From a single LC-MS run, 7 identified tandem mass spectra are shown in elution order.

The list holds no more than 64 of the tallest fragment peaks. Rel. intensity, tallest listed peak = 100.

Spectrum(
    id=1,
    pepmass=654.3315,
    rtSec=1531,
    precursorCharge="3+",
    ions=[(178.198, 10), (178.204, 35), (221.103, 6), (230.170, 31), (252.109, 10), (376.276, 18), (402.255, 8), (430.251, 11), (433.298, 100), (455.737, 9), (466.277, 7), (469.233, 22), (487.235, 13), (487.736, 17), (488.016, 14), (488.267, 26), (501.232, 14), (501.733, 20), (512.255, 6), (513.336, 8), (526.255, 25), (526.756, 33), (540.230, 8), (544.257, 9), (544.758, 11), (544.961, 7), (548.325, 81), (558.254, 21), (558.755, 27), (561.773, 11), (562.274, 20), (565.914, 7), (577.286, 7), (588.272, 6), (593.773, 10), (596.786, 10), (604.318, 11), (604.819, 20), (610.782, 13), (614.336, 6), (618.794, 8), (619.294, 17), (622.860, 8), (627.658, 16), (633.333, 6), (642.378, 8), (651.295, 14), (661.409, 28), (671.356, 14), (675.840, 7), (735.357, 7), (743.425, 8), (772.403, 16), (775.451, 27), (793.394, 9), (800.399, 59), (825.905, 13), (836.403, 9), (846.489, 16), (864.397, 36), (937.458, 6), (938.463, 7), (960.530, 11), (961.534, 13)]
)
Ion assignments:
376.276 → y1 +K[+229.1629]
433.298 → y2 +G
548.325 → y3 +N[+0.9840]
661.409 → y4 +L
775.451 → y5 +N
846.489 → y6 +A
960.530 → y7 +N
430.251 → b2 +[+229.1629]-AE
577.286 → b3 +M[+15.9949]
735.357 → b5 +TG
864.397 → b6 +E
501.232 → b7++ +H
558.254 → b8++ +N
593.773 → b9++ +A
604.819 → y9-H2O++
614.336 → b4-CH4SO
671.356 → b5-CH4SO
800.399 → b6-CH4SO
937.458 → b7-CH4SO
402.255 → a2
836.403 → a6
230.170 → tag ion
558.755 → b8++ iso1
938.463 → b7-CH4SO iso1
961.534 → y7 iso1
Matches:
1. [+229.1629]-AEM[+15.9949]TGEHNANLN[+0.9840]GK[+229.1629] (confidence 99%)
Modified residues: a TMT 6/10/11-plex tag on the N-terminus, oxidation on M3, deamidation on N12 and a TMT 6/10/11-plex tag on K14
Share of listed intensity explained: 54%
Source protein: Apolipoprotein B-100 (Apob, E9Q414)
Species: Mus musculus

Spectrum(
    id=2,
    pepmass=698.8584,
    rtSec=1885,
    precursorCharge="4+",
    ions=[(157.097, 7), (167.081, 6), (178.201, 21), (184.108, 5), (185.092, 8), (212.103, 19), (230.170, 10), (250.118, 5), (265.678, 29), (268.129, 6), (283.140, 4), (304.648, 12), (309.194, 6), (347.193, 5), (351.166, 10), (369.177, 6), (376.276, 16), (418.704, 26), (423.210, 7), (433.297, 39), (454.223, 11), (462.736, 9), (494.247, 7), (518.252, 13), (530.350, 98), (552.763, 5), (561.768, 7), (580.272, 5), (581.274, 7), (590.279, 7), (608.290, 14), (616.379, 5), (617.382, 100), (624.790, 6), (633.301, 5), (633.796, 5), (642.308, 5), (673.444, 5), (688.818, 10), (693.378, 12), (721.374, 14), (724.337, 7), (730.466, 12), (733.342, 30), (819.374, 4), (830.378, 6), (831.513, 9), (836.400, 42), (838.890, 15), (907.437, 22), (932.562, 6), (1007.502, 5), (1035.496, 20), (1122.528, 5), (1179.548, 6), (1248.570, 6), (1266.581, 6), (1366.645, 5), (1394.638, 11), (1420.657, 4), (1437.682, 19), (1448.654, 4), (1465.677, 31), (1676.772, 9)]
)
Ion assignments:
376.276 → y1 +K[+229.1629]
433.297 → y2 +G
530.350 → y3 +P
265.678 → y3++
617.382 → y4 +S
309.194 → y4++
730.466 → y5 +I
831.513 → y6 +T
932.562 → y7 +T
423.210 → b3 +REH
494.247 → b4 +A
608.290 → b5 +N
304.648 → b5++
721.374 → b6 +I
836.400 → b7 +D
418.704 → b7++
907.437 → b8 +A
454.223 → b8++
1035.496 → b9 +Q
518.252 → b9++
1122.528 → b10 +S
561.768 → b10++
1179.548 → b11 +G
590.279 → b11++
1266.581 → b12 +S
633.796 → b12++
1394.638 → b13 +Q
1465.677 → b14 +A
733.342 → b14++
1676.772 → b16 +PN
838.890 → b16++
819.374 → b7-NH3
552.763 → b10-H2O++
581.274 → b11-H2O++
1248.570 → b12-H2O
624.790 → b12-H2O++
688.818 → b13-H2O++
1448.654 → b14-NH3
724.337 → b14-H2O++
830.378 → b16-NH3++
693.378 → a6
1007.502 → a9
1366.645 → a13
1437.682 → a14
157.097 → int. PS-CO
167.081 → int. PS-H2O
184.108 → int. PN-CO
185.092 → int. PS
212.103 → int. PN
283.140 → int. APN
230.170 → tag ion
Matches:
1. REHANIDAQSGSQAPNPSTTISPGK[+229.1629] (confidence 99%)
Modified residues: a TMT 6/10/11-plex tag on K25
Share of listed intensity explained: 90%
Source protein: NAD-dependent protein deacetylase sirtuin-2 (Sirt2, Q8VDQ8)
Species: Mus musculus

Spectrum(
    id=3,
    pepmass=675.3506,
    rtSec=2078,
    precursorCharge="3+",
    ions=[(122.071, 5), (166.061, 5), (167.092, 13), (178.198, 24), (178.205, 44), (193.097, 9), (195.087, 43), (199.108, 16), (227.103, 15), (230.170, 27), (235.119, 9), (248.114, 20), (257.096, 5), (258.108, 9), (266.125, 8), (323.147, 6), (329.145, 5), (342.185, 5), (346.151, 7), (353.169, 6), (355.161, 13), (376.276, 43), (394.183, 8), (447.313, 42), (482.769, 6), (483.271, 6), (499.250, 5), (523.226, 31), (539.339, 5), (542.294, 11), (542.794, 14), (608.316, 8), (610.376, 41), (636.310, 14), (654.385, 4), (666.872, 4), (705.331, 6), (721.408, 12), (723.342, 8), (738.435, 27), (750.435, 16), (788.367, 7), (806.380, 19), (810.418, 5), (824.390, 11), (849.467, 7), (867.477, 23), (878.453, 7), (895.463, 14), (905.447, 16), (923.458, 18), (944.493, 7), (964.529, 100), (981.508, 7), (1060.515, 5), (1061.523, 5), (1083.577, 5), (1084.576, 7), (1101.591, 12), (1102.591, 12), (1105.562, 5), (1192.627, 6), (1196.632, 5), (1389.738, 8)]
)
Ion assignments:
376.276 → y1 +K[+229.1629]
447.313 → y2 +A
610.376 → y3 +Y
738.435 → y4 +Q
867.477 → y5 +E
964.529 → y6 +P
482.769 → y6++
1101.591 → y7 +H
195.087 → b2 +HG
266.125 → b3 +A
323.147 → b4 +G
394.183 → b5 +A
523.226 → b6 +E
636.310 → b7 +I
723.342 → b8 +S
824.390 → b9 +T
923.458 → b10 +V
1060.515 → b11 +H
721.408 → y4-NH3
849.467 → y5-H2O
1083.577 → y7-H2O
542.294 → y7-H2O++
248.114 → b3-H2O
705.331 → b8-H2O
353.169 → b8-H2O++
806.380 → b9-H2O
905.447 → b10-H2O
167.092 → a2
608.316 → a7
895.463 → a10
199.108 → int. PE-CO
227.103 → int. PE
235.119 → int. HP
258.108 → int. EQ
329.145 → int. AGAE
355.161 → int. PEQ
230.170 → tag ion
483.271 → y6++ iso1
542.794 → y7-H2O++ iso1
1061.523 → b11 iso1
1102.591 → y7 iso1
Matches:
1. HGAGAEISTVHPEQYAK[+229.1629] (confidence 99%)
Modified residues: a TMT 6/10/11-plex tag on K17
Share of listed intensity explained: 78%
Source protein: Phosphatidylinositol 5-phosphate 4-kinase type-2 gamma (Pip4k2c, Q91XU3)
Species: Mus musculus

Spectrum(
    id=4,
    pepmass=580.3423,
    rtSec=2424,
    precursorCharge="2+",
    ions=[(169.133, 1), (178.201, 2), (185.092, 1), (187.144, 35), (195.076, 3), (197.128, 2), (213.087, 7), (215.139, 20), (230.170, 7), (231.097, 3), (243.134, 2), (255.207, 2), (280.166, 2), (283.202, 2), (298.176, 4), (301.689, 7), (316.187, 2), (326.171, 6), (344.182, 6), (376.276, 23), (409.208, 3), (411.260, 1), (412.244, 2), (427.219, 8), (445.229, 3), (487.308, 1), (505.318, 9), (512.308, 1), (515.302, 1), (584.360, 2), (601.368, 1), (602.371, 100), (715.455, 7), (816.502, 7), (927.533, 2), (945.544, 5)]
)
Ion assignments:
376.276 → y1 +K[+229.1629]
505.318 → y2 +E
602.371 → y3 +P
715.455 → y4 +L
816.502 → y5 +T
945.544 → y6 +E
215.139 → b2 +TL
344.182 → b3 +E
445.229 → b4 +T
487.308 → y2-H2O
584.360 → y3-H2O
927.533 → y6-H2O
197.128 → b2-H2O
326.171 → b3-H2O
427.219 → b4-H2O
187.144 → a2
316.187 → a3
213.087 → int. ET-H2O
231.097 → int. ET
243.134 → int. LE
230.170 → tag ion
Matches:
1. TLETLPEK[+229.1629] (confidence 99%)
Modified residues: a TMT 6/10/11-plex tag on K8
Share of listed intensity explained: 88%
Source protein: Porphobilinogen deaminase (Hmbs, P22907)
Species: Mus musculus

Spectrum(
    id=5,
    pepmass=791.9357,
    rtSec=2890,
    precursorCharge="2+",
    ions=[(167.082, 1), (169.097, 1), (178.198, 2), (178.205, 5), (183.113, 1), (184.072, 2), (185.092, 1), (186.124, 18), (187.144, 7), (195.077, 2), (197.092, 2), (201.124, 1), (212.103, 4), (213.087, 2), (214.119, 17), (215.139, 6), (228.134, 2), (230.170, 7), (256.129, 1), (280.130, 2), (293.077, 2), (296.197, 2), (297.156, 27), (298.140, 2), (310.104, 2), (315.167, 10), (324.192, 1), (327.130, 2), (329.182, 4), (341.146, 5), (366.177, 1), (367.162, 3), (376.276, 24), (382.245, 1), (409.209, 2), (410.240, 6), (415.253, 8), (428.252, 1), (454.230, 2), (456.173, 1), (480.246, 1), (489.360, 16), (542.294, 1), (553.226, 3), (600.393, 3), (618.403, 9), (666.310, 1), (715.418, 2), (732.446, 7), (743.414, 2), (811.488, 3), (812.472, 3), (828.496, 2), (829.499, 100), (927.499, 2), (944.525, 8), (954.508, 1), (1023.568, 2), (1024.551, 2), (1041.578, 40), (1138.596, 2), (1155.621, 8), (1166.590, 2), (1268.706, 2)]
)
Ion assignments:
376.276 → y1 +K[+229.1629]
489.360 → y2 +I
618.403 → y3 +E
732.446 → y4 +N
829.499 → y5 +P
944.525 → y6 +D
1041.578 → y7 +P
1155.621 → y8 +N
1268.706 → y9 +L
214.119 → b2 +NV
315.167 → b3 +T
428.252 → b4 +L
542.294 → b5 +N
600.393 → y3-H2O
715.418 → y4-NH3
811.488 → y5-H2O
812.472 → y5-NH3
927.499 → y6-NH3
1023.568 → y7-H2O
1024.551 → y7-NH3
1138.596 → y8-NH3
197.092 → b2-NH3
297.156 → b3-H2O
298.140 → b3-NH3
410.240 → b4-H2O
186.124 → a2
183.113 → int. VT-H2O
185.092 → int. PD-CO
187.144 → int. TL-CO
201.124 → int. VT
212.103 → int. NP
213.087 → int. PD
215.139 → int. TL
228.134 → int. LN
327.130 → int. NPD
329.182 → int. TLN
341.146 → int. PNE
454.230 → int. PNEI
456.173 → int. DPNE
553.226 → int. PDPNE
666.310 → int. PDPNEI
230.170 → tag ion
Matches:
1. NVTLNPDPNEIK[+229.1629] (confidence 99%)
Modified residues: a TMT 6/10/11-plex tag on K12
Share of listed intensity explained: 89%
Source protein: Isopentenyl-diphosphate Delta-isomerase 1 (Idi1, P58044)
Species: Mus musculus

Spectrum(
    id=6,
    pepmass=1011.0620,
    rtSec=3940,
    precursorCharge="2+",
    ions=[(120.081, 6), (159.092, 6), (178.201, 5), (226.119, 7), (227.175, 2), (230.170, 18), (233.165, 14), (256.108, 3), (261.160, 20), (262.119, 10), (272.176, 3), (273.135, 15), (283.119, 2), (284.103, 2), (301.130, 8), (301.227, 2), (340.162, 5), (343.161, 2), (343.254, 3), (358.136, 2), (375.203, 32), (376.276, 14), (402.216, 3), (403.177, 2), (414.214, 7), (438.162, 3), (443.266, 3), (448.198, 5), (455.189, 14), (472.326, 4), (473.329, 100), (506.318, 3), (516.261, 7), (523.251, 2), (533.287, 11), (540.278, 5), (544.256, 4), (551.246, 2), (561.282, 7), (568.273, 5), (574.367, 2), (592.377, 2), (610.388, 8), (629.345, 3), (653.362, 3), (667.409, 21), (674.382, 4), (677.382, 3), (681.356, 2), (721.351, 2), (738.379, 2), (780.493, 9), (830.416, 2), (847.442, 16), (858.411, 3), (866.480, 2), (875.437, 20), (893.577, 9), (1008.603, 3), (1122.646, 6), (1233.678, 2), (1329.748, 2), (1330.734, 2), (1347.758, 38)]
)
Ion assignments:
376.276 → y1 +K[+229.1629]
473.329 → y2 +P
610.388 → y3 +H
667.409 → y4 +G
780.493 → y5 +L
893.577 → y6 +L
1008.603 → y7 +D
1122.646 → y8 +N
1347.758 → y10 +PQ
674.382 → y10++
261.160 → b2 +LF
375.203 → b3 +N
561.282 → b4 +W
592.377 → y3-H2O
1233.678 → y9-NH3
1329.748 → y10-H2O
1330.734 → y10-NH3
544.256 → b4-NH3
233.165 → a2
533.287 → a4
226.119 → int. PQ
227.175 → int. LL
262.119 → int. FN
273.135 → int. NW-CO
301.130 → int. NW
340.162 → int. PQN
343.161 → int. NDL
358.136 → int. QND
414.214 → int. NWI
448.198 → int. FNW
455.189 → int. PQND
568.273 → int. PQNDL
681.356 → int. PQNDLL
120.081 → imm(F)
159.092 → imm(W)
230.170 → tag ion
Matches:
1. LFNWIPQNDLLGHPK[+229.1629] (confidence 99%)
Modified residues: a TMT 6/10/11-plex tag on K15
Share of listed intensity explained: 79%
Source protein: UDP-glucuronosyltransferase 2A3 (Ugt2a3, Q8BWQ1)
Species: Mus musculus

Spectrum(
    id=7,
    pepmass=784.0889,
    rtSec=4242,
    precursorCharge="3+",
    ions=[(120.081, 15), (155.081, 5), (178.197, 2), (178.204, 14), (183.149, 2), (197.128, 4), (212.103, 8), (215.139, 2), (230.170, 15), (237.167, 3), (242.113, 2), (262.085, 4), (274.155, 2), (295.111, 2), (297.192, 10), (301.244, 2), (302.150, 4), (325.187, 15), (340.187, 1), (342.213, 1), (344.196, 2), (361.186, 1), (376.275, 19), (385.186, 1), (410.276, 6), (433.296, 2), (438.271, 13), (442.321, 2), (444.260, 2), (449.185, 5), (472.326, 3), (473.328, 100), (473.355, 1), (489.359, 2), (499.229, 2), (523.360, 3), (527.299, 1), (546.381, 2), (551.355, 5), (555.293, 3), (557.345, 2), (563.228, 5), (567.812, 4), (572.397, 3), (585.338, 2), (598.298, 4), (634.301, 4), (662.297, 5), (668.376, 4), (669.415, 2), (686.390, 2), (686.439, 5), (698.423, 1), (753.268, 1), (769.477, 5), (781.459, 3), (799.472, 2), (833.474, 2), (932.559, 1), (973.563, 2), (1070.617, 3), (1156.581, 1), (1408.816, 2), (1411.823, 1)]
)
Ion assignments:
376.275 → y1 +K[+229.1629]
473.328 → y2 +P
237.167 → y2++
572.397 → y3 +V
686.439 → y4 +N
833.474 → y5 +M[+15.9949]
567.812 → y8++ +PGF
215.139 → b2 +LT
686.390 → b7
799.472 → b8 +L
669.415 → y4-NH3
769.477 → y5-CH4SO
973.563 → y7-CH4SO
1070.617 → y8-CH4SO
197.128 → b2-H2O
344.196 → b3-H2O
555.293 → b6-H2O
668.376 → b7-H2O
781.459 → b8-H2O
155.081 → int. PG
212.103 → int. PGG
242.113 → int. SPG
262.085 → int. M[+15.9949]N
295.111 → int. FM[+15.9949]
302.150 → int. FPG
325.187 → int. PGGL
438.271 → int. PGGLL
449.185 → int. PGFM[+15.9949]
551.355 → int. PGGLLI
563.228 → int. PGFM[+15.9949]N
662.297 → int. PGFM[+15.9949]NV
120.081 → imm(F)
230.170 → tag ion
Matches:
1. LTFPGGLLIGC[+57.0215]SPGFM[+15.9949]NVPK[+229.1629] (confidence 90%)
Modified residues: carbamidomethylation on C11, oxidation on M16 and a TMT 6/10/11-plex tag on K20
Share of listed intensity explained: 76%
Source protein: Electron transfer flavoprotein-ubiquinone oxidoreductase, mitochondrial (Etfdh, Q921G7)
Species: Mus musculus

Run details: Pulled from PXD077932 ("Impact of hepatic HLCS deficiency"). Material from Mus musculus was analysed. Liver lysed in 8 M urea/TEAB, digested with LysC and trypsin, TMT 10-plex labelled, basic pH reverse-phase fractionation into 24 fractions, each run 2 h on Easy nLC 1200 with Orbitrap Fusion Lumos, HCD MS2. The sample: run type: fraction series; material: liver; genotype: Hlcs floxed; time: 24 h fasted; tmt mix: eGFP-injected control and iCre-injected Hlcs liver knockout; fraction: 11. The peptides come from proteins digested with trypsin. Note that the data were acquired on Orbitrap Fusion Lumos with HCD fragmentation.